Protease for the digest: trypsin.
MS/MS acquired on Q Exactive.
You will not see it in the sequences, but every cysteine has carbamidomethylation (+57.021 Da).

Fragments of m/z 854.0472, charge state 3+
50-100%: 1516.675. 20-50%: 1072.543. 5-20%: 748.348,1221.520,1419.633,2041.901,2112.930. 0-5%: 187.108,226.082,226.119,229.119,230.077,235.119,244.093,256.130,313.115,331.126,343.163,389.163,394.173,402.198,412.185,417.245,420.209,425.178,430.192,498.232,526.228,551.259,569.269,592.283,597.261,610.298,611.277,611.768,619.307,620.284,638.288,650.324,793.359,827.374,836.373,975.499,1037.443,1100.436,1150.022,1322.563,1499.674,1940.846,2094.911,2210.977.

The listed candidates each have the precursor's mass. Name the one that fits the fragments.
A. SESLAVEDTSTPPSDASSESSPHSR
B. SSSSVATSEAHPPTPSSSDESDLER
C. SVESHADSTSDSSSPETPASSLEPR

B (SSSSVATSEAHPPTPSSSDESDLER). Ion types: b and y; matched: 1 for A, 16 for B and 2 for C.

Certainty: firm, 99%
Matched peaks: y3 at 417.25, y5 at 619.31, y6 at 748.35, y9 at 1037.44, y11 at 1221.52, y11 2+ at 611.28, y12 at 1322.56, y13 at 1419.63, y14 at 1516.68, y15 2+ at 827.37, y18 at 1940.85, y19 at 2041.90, y20 at 2112.93, y22 2+ at 1150.02, b7 at 620.28, b9 at 836.37, y14-NH3 at 1499.67, y20-H2O at 2094.91, b3-H2O at 244.09, b4-H2O at 331.13, b5-H2O at 430.19, internal-SV at 187.11, internal-DL at 229.12, internal-HP at 235.12, internal-SEAH at 425.18